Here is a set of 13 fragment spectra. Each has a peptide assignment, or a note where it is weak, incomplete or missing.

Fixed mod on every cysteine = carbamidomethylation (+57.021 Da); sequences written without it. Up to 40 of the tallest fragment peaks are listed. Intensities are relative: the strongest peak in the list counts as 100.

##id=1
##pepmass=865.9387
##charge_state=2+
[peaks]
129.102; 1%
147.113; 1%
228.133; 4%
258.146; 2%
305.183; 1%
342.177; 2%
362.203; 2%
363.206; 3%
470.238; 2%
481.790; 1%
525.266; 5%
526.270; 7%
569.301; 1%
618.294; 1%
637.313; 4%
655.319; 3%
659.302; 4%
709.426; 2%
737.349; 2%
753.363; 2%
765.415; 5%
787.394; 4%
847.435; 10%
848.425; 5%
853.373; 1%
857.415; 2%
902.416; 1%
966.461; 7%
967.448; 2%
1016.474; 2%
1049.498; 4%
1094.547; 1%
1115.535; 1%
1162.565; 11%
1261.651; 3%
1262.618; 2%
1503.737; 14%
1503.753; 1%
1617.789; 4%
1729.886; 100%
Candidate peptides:
- LNNQVLFDKPTYEK, carrying a sodium ion in place of a proton (+21.982 Da) at an undetermined site (fairly confident)
Annotated peaks: y1-H2O = 129.102 | y1 = 147.113 | b2 = 228.133 | y2-H2O = 258.146 | b3 = 342.177 | b4 = 470.238 | b5 = 569.301 | y5 = 637.313 | y6 = 765.415 | precursor-NH3 2+ = 857.415 | y7 = 902.416 | b8 = 966.461 | y8 = 1049.498 | b9 = 1094.547 | y9 = 1162.565 | y10 = 1261.651 | y12 = 1503.753 | y13 = 1617.789

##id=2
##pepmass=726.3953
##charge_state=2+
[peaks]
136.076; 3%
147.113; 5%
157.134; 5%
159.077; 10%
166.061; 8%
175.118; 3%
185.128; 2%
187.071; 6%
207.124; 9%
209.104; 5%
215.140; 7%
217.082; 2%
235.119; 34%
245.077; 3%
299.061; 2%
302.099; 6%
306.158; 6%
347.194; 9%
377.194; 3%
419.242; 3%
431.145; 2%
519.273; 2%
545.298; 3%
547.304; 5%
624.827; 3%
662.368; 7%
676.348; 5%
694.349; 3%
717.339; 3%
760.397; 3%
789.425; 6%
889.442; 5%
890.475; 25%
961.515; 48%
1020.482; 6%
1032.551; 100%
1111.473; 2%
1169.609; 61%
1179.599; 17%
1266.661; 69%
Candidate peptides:
- ALPHAATLEQLMR as its M+1 isotope (confident)
Chemical formula: C63H107N19O18S
Backbone bonds with an ion: 11 of 12
Annotated peaks: a2 = 157.134 | y1 = 175.118 | b2 = 185.128 | internal PH-CO = 207.124 | internal HA = 209.104 | internal TL = 215.140 | internal PH = 235.119 | y2 = 306.158 | internal PHAA = 377.194 | b4 = 419.242 | y4 = 547.304 | y11-H2O 2+ = 624.827 | b7 = 662.368 | y5 = 676.348 | y6 = 789.425 | y7 = 890.475 | y8 = 961.515 | b10 = 1032.551 | y10 = 1169.609 | y11 = 1266.661

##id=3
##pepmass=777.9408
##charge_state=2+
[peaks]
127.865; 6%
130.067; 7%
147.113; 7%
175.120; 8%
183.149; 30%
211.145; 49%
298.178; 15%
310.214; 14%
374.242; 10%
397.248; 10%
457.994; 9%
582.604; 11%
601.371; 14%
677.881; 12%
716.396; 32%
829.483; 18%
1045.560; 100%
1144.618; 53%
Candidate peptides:
- LSPLVSELN[Deamidated]NLNLK (fairly confident)
Chemical formula: C69H119N17O23
Precursor error: +0.4 ppm
Backbone bonds with an ion: 9 of 13
Annotated peaks: y1 = 147.113 | internal PL-CO = 183.149 | internal PL = 211.145 | b3 = 298.178 | internal PLV = 310.214 | y3 = 374.242 | internal SPLV = 397.248 | y5 = 601.371 | y12 2+ = 677.881 | y6 = 716.396 | y7 = 829.483 | y9 = 1045.560 | y10 = 1144.618

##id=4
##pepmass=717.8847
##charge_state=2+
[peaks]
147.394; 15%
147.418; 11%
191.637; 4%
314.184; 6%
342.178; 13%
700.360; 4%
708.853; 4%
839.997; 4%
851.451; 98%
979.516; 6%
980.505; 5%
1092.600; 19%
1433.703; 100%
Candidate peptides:
- AAAGALQPQAAAHTR as its M+1 isotope (tentative)
Annotated peaks: a5 = 314.184 | b5 = 342.178 | y8 = 851.451 | y9 = 979.516 | y10 = 1092.600

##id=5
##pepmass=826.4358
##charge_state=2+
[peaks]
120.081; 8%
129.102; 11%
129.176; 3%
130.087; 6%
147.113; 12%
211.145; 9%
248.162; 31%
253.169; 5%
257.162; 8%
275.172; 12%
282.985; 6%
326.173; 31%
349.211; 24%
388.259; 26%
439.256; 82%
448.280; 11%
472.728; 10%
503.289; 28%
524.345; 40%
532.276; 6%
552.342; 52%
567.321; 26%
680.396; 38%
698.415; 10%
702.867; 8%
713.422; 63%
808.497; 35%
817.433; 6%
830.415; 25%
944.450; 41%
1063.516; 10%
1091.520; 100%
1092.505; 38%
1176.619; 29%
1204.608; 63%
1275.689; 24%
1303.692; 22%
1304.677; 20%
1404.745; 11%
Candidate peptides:
- IRSEQTN[Deamidated]NFIVTTK (leaning)
- IRSEQTNN[Deamidated]FIVTTK (doubtful)
- IRSEQ[Deamidated]TNNFIVTTK (doubtful)
The doubt is over which residue is modified.
Annotated peaks under the best match: imm(F) = 120.081 | y1-H2O = 129.102 | y1-NH3 = 130.087 | y1 = 147.113 | y2 = 248.162 | b2-NH3 = 253.169 | y3 = 349.211 | y4 = 448.280 | b8 2+ = 472.728 | b12 2+ = 702.867 | precursor-H2O 2+ = 817.433 | b7 = 830.415 | b8 = 944.450 | b9 = 1091.520 | b10 = 1204.608

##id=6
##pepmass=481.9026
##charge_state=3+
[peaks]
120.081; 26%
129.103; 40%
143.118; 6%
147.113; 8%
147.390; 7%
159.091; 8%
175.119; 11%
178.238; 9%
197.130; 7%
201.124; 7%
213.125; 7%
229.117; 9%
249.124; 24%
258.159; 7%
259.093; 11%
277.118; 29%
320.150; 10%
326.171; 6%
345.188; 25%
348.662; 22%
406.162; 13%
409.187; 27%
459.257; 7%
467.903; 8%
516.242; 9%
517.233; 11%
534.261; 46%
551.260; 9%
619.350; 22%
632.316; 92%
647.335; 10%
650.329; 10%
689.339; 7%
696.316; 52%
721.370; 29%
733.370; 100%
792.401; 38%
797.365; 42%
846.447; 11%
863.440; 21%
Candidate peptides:
- KFEEITGT[Dehydrated]FSM[Oxidation]R (fairly confident)
Chemical formula: C64H98N16O20S
Precursor error: -0.3 ppm
Backbone bonds with an ion: 6 of 11
Annotated peaks: imm(F) = 120.081 | y1 = 175.119 | b2-H2O = 258.159 | y5 2+ = 320.150 | y3-CH4SO = 345.188 | y6 2+ = 348.662 | internal FEE = 406.162 | y3 = 409.187 | b4-H2O = 516.242 | b4-NH3 = 517.233 | b4 = 534.261 | a5 = 619.350 | y6-CH4SO = 632.316 | b5 = 647.335 | y6 = 696.316 | y7-CH4SO = 733.370 | y7 = 797.365 | y8-CH4SO = 846.447

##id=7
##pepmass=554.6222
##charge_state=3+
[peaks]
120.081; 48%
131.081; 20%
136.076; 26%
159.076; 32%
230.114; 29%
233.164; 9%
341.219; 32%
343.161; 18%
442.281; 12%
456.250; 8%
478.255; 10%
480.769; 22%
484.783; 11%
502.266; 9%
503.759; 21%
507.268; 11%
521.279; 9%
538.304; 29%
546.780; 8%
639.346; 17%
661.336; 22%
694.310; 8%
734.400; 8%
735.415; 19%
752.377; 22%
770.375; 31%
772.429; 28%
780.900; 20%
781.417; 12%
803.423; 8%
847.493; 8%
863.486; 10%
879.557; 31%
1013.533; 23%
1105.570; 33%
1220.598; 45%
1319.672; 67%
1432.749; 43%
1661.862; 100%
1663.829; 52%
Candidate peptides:
- TGAIVDVPVGEQLLGR with a calcium ion in place of two protons (+37.947 Da) (unlocalised) (tentative)
Annotated peaks: a2 = 131.081 | b2 = 159.076 | b3 = 230.114 | internal GAIV = 341.219 | y13 3+ = 478.255 | y9 2+ = 484.783 | b7 = 694.310 | y7 = 772.429 | y15 2+ = 780.900 | y11 = 1220.598 | y12 = 1319.672 | y13 = 1432.749 | precursor = 1661.862

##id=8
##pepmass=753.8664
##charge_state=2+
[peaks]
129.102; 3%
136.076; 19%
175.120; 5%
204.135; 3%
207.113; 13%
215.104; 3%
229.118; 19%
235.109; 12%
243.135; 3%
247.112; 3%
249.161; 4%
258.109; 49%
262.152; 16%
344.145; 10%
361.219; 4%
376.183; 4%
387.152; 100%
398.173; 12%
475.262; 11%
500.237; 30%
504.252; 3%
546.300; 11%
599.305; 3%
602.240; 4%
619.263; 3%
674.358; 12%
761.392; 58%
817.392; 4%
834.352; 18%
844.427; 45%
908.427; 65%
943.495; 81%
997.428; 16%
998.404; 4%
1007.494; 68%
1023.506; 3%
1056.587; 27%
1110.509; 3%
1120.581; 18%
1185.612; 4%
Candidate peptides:
- [Carbamyl]-DVEIVM[Oxidation]SQANVSR (fairly confident)
Chemical formula: C60H103N19O24S
Precursor error: +2.5 ppm
Backbone bonds with an ion: 11 of 12
Annotated peaks: y1 = 175.120 | internal VE = 229.118 | internal EI = 243.135 | internal VM[Oxidation] = 247.112 | b2 = 258.109 | y2 = 262.152 | y3 = 361.219 | b3 = 387.152 | y4 = 475.262 | b4 = 500.237 | y9 2+ = 504.252 | y5 = 546.300 | b5 = 599.305 | y6 = 674.358 | y7 = 761.392 | y8-CH4SO = 844.427 | y8 = 908.427 | y9-CH4SO = 943.495 | y9 = 1007.494 | y10-CH4SO = 1056.587 | y10 = 1120.581

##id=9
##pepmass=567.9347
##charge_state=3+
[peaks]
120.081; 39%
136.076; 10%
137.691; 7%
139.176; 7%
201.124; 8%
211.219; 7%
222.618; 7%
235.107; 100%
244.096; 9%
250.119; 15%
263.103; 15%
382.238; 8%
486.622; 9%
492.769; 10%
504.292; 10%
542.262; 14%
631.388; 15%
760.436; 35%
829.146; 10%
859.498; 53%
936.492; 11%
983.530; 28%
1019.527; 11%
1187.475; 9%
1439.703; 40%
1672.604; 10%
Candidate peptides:
- DFENLM[Oxidation]TW[Dioxidation]LSNRK (tentative)
Annotated peaks: imm(F) = 120.081 | internal LS = 201.124 | a2 = 235.107 | b2 = 263.103 | y4 = 504.292 | y8 2+ = 542.262 | y7 = 936.492 | y8-CH4SO = 1019.527 | y11 = 1439.703

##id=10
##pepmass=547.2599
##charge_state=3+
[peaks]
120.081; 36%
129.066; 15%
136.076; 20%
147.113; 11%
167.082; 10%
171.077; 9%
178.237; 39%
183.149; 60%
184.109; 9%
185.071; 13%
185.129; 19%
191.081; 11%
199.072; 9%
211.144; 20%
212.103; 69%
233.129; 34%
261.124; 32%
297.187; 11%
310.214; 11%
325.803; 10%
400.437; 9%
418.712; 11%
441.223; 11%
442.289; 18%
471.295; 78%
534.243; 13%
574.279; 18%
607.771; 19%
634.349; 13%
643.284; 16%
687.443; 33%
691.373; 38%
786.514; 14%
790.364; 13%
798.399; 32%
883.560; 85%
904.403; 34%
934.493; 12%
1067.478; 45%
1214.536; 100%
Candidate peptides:
- TNPIFYNFW[Oxidation]EHR (leaning)
Annotated peaks: imm(F) = 120.081 | imm(Y) = 136.076 | b2-NH3 = 199.072 | y3 = 441.223 | y7 2+ = 534.243 | y8 2+ = 607.771 | y4 = 643.284 | y5 = 790.364 | y6 = 904.403 | y7 = 1067.478 | y8 = 1214.536

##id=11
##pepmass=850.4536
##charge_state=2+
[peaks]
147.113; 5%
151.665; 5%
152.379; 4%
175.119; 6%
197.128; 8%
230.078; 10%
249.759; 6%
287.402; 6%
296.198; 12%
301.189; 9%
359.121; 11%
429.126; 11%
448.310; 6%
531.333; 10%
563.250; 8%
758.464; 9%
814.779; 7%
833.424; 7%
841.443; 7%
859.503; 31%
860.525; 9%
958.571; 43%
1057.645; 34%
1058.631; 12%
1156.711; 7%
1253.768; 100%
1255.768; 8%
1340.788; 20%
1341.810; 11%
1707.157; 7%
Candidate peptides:
- DNESPVVVTGEVRGLK as its M+1 isotope (confident)
Chemical formula: C72H123N21O26
Backbone bonds with an ion: 8 of 15
Annotated peaks: y1 = 147.113 | internal PV = 197.128 | b2 = 230.078 | internal PVV = 296.198 | b3 = 359.121 | b4-NH3 = 429.126 | precursor-NH3 2+ = 841.443 | y8 = 859.503 | y9 = 958.571 | y10 = 1057.645 | y11 = 1156.711 | y12 = 1253.768 | y13 = 1340.788

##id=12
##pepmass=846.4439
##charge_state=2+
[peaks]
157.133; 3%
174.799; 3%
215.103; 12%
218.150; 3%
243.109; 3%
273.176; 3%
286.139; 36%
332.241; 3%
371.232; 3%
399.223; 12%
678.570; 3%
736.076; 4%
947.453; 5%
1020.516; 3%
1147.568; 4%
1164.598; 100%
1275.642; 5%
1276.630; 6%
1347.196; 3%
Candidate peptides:
- VDALQPVQNELHEAK as its M+1 isotope (fairly confident)
Chemical formula: C73H119N21O25
Backbone bonds with an ion: 5 of 14
Annotated peaks: b2 = 215.103 | y2 = 218.150 | internal QN = 243.109 | b3 = 286.139 | b4 = 399.223 | y10-NH3 = 1147.568 | y10 = 1164.598 | y11-NH3 = 1275.642

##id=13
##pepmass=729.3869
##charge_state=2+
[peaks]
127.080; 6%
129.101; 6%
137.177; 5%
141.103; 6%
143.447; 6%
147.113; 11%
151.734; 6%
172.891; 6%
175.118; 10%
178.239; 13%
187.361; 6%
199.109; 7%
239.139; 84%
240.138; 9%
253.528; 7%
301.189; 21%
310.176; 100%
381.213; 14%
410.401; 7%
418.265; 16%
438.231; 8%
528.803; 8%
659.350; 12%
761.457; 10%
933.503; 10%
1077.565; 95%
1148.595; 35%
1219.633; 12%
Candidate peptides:
- [Formyl]-LPAAGSGDMIVATVK (fairly confident)
Chemical formula: C63H108N16O21S
Precursor error: -0.2 ppm
Backbone bonds with an ion: 8 of 14
Annotated peaks: y1-H2O = 129.101 | y1 = 147.113 | b2 = 239.139 | b3 = 310.176 | b4 = 381.213 | y4 = 418.265 | b5 = 438.231 | y7 = 761.457 | y9 = 933.503 | y11 = 1077.565 | y12 = 1148.595 | y13 = 1219.633

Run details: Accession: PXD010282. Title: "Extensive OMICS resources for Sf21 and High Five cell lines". Species listed for the study: Spodoptera frugiperda and Trichoplusia ni. Proteolytic enzyme: trypsin. Where isotope peaks gave a fragment's charge, it was converted to its singly charged m/z.